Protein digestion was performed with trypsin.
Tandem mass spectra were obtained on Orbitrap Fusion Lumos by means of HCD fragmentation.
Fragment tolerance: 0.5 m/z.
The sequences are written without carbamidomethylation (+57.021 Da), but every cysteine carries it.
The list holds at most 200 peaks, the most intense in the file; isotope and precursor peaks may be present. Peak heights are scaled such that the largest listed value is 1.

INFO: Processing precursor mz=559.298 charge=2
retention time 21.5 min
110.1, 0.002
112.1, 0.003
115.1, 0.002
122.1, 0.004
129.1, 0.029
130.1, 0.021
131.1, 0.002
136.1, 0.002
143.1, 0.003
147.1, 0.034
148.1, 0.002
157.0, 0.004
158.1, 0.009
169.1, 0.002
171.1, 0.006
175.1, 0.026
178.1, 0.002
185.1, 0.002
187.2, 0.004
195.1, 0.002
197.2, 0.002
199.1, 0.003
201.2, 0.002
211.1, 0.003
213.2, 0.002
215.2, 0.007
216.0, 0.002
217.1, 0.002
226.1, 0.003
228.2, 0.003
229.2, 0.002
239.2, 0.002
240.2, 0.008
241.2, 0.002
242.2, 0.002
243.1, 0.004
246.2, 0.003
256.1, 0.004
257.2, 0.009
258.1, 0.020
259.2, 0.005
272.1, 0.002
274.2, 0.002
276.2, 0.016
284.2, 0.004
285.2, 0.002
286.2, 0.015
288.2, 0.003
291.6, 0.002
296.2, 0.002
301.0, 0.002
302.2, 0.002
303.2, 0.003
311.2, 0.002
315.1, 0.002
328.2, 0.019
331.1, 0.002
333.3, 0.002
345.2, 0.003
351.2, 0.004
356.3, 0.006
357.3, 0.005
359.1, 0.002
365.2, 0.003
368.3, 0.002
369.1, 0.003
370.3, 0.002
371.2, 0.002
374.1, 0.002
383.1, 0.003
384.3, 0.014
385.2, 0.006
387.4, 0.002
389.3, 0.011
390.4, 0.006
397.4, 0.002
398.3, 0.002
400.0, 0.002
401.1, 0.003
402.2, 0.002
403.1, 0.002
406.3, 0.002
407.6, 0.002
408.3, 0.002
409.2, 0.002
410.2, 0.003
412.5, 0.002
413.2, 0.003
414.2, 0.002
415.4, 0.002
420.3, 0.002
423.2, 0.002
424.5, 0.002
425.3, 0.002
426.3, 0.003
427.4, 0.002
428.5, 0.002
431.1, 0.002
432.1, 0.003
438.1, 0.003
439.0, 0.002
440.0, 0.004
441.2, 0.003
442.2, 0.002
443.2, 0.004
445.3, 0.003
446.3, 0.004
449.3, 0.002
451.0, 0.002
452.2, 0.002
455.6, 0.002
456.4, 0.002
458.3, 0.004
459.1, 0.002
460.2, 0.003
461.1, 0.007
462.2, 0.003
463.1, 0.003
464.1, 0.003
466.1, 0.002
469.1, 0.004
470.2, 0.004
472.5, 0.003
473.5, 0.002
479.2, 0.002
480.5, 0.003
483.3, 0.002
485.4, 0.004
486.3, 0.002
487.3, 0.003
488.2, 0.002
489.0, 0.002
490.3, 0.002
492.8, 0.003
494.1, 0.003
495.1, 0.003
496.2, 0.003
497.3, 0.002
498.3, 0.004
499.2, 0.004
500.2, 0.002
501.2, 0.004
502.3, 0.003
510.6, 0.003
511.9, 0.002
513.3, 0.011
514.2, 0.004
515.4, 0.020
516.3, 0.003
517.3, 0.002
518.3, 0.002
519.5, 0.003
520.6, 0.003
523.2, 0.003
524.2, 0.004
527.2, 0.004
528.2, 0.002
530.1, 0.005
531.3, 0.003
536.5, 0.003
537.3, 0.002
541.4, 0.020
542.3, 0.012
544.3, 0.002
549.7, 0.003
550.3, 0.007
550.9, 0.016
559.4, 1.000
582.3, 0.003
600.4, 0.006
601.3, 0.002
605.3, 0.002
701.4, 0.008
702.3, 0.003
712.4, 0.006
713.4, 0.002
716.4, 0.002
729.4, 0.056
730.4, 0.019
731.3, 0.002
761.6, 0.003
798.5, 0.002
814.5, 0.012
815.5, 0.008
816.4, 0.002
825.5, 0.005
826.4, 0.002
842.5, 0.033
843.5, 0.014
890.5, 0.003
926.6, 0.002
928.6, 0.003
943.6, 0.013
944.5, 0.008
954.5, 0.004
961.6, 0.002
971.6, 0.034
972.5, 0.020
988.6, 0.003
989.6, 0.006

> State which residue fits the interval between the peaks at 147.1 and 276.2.
Difference 129.1, in line with glutamate (E) (residue mass 129.0).

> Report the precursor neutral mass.
1116.581 Da = 2 × (m/z − 1.00728).

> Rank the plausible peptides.
- RVQESELEK, very strong

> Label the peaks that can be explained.
y1 at 147.1 | a2 at 228.2 | b2-17 at 239.2 | b4^2 at 257.2 | y2 at 276.2 | a3 at 356.3 | b3 at 384.3 | y3 at 389.3 | b4 at 513.3 | b4 M+1 at 514.2 | precursor-18^2 at 550.3 | b5-18 at 582.3 | b5 at 600.4 | b5 M+1 at 601.3 | y5 at 605.3 | a6 at 701.4 | b6-17 at 712.4 | b6-17 M+1 at 713.4 | y6-18 at 716.4 | b6 at 729.4 | b6 M+1 at 730.4 | a7 at 814.5 | b7-17 at 825.5 | b7-17 M+1 at 826.4 | b7 at 842.5 | b7 M+1 at 843.5 | b8-17 at 954.5 | b8 at 971.6 | b8 M+1 at 972.5

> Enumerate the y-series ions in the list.
y1, y2, y3 and y5.

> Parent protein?
Trichohyalin, putative (Tb11.01.3320, Q383D0), residues 288 to 296.

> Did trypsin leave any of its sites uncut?
Count: 1. Location: after R1.

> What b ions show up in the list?
b3, b4, b5, b6, b7 and b8.